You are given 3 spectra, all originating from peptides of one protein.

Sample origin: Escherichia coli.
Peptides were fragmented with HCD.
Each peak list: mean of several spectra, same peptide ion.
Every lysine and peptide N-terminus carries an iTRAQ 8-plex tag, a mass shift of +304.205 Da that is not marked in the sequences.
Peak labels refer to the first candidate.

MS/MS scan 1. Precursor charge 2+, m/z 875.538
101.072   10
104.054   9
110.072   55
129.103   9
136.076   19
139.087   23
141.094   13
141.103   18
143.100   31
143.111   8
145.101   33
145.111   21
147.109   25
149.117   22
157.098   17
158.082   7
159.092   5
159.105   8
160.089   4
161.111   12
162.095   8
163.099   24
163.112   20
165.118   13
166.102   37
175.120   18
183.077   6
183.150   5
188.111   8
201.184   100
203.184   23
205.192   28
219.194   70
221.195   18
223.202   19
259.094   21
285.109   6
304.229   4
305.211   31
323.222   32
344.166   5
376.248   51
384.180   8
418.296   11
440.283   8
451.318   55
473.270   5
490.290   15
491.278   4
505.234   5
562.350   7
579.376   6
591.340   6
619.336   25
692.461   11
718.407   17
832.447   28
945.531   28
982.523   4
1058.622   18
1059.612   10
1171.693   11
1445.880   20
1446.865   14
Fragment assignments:
Q immonium: 101.072
intact tag: 305.211
b1: 376.248
int VNLL: 440.283
y1: 451.318
b2-NH3: 473.270
b2: 490.290
y2-NH3: 562.350
y2: 579.376
a3: 591.340
b3: 619.336
y3: 692.461
b4: 718.407
b5: 832.447
b6: 945.531
b7: 1058.622
b7 iso1: 1059.612
b8: 1171.693
Best match: ANEVNLLLQK - near certain

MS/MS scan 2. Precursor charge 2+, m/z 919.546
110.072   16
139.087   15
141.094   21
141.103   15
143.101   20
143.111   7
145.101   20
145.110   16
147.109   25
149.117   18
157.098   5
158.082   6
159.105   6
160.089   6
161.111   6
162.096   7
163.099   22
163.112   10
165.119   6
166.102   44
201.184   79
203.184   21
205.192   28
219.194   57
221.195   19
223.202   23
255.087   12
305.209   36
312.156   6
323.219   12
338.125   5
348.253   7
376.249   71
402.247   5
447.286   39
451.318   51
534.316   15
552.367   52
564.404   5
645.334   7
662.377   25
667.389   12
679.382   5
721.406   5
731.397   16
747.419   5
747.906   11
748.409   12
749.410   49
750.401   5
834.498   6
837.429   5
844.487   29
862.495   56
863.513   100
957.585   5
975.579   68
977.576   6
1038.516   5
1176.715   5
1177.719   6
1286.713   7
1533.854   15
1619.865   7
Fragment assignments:
intact tag: 305.209
int PVD: 312.156
a1: 348.253
b1: 376.249
b2: 447.286
y1: 451.318
b3: 534.316
y2: 552.367
b4: 662.377
y3: 667.389
a5: 721.406
b5-H2O: 731.397
b5: 749.410
b5 iso1: 750.401
a6: 834.498
b6-H2O: 844.487
b6: 862.495
y5: 863.513
b7: 975.579
y8: 1176.715
y8 iso1: 1177.719
b10: 1286.713
Best match: AASQSIIPVDTK - near certain

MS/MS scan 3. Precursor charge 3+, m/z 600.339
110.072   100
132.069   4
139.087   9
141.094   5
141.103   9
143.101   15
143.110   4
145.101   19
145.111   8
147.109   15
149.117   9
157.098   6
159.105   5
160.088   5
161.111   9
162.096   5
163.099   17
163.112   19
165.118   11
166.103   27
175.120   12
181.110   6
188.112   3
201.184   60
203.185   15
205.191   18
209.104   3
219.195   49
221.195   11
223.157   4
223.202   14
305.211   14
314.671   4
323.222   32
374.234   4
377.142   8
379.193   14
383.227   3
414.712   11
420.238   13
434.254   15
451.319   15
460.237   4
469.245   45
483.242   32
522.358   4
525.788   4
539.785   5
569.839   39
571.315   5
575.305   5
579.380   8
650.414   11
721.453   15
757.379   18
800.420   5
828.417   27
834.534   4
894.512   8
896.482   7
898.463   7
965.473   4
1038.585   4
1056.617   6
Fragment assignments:
H immonium: 110.072
intact tag: 305.211
b3++: 314.671
b4++: 379.193
b5++: 414.712
b1: 434.254
y1: 451.319
b6++: 483.242
y2: 522.358
b7++: 539.785
b2: 571.315
b8++: 575.305
y3: 579.380
y4: 650.414
y5: 721.453
b4: 757.379
a5: 800.420
b5: 828.417
y6: 834.534
b6: 965.473
Best match: EHGEAHIAAGAK - near certain

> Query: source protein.
D-erythrose-4-phosphate dehydrogenase (epd, P0A9B6).

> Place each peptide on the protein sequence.
EHGEAHIAAGAK (107-118), AASQSIIPVDTK (203-214), ANEVNLLLQK (257-266).

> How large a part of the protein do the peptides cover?
Together they cover 34 out of 339 residues (10%).